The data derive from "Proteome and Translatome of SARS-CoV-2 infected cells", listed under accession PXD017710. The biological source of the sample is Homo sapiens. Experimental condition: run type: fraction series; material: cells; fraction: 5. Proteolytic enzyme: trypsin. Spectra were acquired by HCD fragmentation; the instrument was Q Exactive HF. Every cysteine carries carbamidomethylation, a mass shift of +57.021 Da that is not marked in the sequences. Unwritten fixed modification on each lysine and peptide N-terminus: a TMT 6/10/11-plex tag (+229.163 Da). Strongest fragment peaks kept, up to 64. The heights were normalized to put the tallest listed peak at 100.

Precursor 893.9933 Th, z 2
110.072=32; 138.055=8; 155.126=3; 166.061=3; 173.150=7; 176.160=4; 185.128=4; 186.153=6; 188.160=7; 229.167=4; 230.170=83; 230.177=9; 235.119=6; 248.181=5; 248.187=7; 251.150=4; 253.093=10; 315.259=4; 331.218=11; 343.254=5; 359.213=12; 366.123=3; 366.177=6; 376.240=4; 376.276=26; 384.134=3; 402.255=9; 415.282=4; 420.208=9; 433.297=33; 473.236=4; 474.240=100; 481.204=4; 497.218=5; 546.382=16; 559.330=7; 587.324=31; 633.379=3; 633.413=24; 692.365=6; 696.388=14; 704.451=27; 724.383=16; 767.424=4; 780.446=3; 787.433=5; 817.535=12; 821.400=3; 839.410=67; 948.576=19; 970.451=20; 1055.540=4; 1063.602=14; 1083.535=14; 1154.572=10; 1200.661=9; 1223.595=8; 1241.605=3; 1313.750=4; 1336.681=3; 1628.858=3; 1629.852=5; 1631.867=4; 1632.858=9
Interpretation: EDLHDMLASLGK 99%
Modifications: only the fixed ones; Elemental formula: C72[13C]8H133N17[15N]2O24S; Precursor mass error: +1.1 ppm; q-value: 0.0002; Residues whose order the peaks leave open: none
Peak identities:
376.28,y1
433.30,y2
546.38,y3
633.41,y4
704.45,y5
817.54,y6
948.58,y7
1063.60,y8
1200.66,y9
1313.75,y10
359.21,b1
474.24,b2
587.32,b3
724.38,b4
839.41,b5
970.45,b6
1083.54,b7
1154.57,b8
1241.61,b9
821.40,b5-H2O
1223.60,b9-H2O
1336.68,b10-H2O
331.22,a1
559.33,a3
696.39,a4
1055.54,a7
185.13,LA internal
251.15,LH internal
253.09,HD internal
366.18,DLH internal
384.13,HDM internal
481.20,DLHD internal
497.22,LHDM internal
110.07,immonium H
230.17,intact tag